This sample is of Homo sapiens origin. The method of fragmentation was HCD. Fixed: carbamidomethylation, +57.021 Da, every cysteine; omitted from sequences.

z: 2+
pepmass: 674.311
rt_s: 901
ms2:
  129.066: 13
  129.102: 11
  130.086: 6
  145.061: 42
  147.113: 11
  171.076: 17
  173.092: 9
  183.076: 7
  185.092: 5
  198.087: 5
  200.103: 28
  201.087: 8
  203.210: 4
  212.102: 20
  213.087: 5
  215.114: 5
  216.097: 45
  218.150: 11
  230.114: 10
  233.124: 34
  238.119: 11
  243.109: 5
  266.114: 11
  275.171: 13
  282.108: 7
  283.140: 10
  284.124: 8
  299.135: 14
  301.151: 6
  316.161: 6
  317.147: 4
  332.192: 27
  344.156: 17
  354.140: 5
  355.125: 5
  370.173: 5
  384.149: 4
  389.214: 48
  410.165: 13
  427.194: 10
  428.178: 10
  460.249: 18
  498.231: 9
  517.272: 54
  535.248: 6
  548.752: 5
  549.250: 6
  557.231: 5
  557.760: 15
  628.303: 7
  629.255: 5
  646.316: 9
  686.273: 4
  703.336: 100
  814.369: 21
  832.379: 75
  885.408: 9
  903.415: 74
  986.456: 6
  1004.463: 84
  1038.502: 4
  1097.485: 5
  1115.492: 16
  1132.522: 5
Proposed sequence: SGAQTAEGEGAGGGAK, 99%
Molecular formula: C52H86N18O24 | Calculated monoisotopic mass: 1346.6062 Da | Share of listed intensity explained: 82% | Neutral mass: 1346.607 Da
Annotated peaks: 703.336 (y9+), 1004.463 (y12+), 832.379 (y10+), 903.415 (y11+), 517.272 (y7+), 389.214 (y5+), 216.097 (b3+), 145.061 (b2+), 200.103 (internal-AQ), 332.192 (y4+), 814.369 (y10-H2O+), 212.102 (internal-QT-H2O), 460.249 (y6+), 344.156 (b4+), 1115.492 (y13-NH3+), 557.760 (y13-H2O++), 129.066 (internal-GA), 275.171 (y3+), 129.102 (y1-H2O+), 147.113 (y1+), 218.150 (y2+), 283.140 (internal-AQT-H2O), 230.114 (internal-QT), 428.178 (b5-NH3+), 427.194 (b5-H2O+), 173.092 (internal-TA), 646.316 (y8+), 885.408 (y11-H2O+), 498.231 (b6-H2O+), 201.087 (internal-AE), 183.076 (internal-AE-H2O), 628.303 (y8-H2O+), 130.086 (y1-NH3+), 301.151 (internal-AQT), 316.161 (a4+), 986.456 (y12-H2O+), 243.109 (internal-GAGG), 198.087 (b3-H2O+), 1132.522 (y13+)